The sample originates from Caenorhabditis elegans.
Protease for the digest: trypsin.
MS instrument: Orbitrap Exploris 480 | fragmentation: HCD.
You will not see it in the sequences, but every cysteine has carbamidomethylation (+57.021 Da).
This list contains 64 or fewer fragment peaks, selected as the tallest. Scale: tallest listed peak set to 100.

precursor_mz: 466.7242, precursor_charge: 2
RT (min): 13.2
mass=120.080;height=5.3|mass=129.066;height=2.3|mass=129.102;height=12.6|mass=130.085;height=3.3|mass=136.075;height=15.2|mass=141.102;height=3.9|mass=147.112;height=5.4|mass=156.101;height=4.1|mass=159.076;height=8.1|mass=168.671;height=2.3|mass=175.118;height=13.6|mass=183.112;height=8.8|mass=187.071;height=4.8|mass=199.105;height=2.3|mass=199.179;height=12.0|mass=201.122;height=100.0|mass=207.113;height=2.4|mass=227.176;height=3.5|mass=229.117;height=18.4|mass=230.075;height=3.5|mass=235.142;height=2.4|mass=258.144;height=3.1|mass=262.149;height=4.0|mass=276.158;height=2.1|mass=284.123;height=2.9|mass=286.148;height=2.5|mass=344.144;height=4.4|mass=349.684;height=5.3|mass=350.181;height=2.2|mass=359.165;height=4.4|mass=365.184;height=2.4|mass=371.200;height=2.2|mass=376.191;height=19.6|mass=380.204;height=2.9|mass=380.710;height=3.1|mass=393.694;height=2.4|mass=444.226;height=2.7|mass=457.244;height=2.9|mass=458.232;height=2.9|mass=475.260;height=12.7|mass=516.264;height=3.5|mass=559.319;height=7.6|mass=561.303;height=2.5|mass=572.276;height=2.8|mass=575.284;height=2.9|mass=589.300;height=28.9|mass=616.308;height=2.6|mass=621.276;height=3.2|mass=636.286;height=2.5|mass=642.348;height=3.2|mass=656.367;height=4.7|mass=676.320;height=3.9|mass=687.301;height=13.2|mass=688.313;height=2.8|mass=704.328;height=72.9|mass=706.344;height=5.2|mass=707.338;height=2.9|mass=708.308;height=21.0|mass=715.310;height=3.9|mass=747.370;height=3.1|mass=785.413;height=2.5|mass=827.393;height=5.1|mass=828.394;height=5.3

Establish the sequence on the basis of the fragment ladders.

Neutral mass 931.434 Da (precursor m/z 466.7242, 2+).

Beginning at water plus a proton (19.018), read the y ions from the C-terminus:
y1 175.118: +156.100 = R
y2 262.149: +87.031 = S
y3 376.191: +114.042 = N
y4 475.260: +99.069 = V
y5 589.300: +114.040 = N
y6 704.328: +115.028 = D
MH+ exceeds the last y ion by 228.11, corresponding to a gap consistent with D + L/I, or E + V, or M + P

b series | from N-terminus | start H+ (1.007):
b2 229.117: +228.110 = a gap consistent with D + L/I, or E + V, or M + P
b3 344.144: +115.027 = D

These singly charged ions give only part of the sequence: <gap 228.110>DNVNSR.

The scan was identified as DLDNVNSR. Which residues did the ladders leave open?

DL weighs 228.111, for the gap of 228.110.
Its calculated mass is 931.436 Da, and the precursor gives 931.434.

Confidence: 99%
Peak identities:
ion	m/z
y1	175.118
a2	201.122
b2	229.117
DN internal	230.075
y2	262.149
y5-H2O 2+	286.148
b3	344.144
y3-NH3	359.165
y3	376.191
y4-H2O	457.244
y4-NH3	458.232
y4	475.260
y5-NH3	572.276
y5	589.300
y6-NH3	687.301
y6	704.328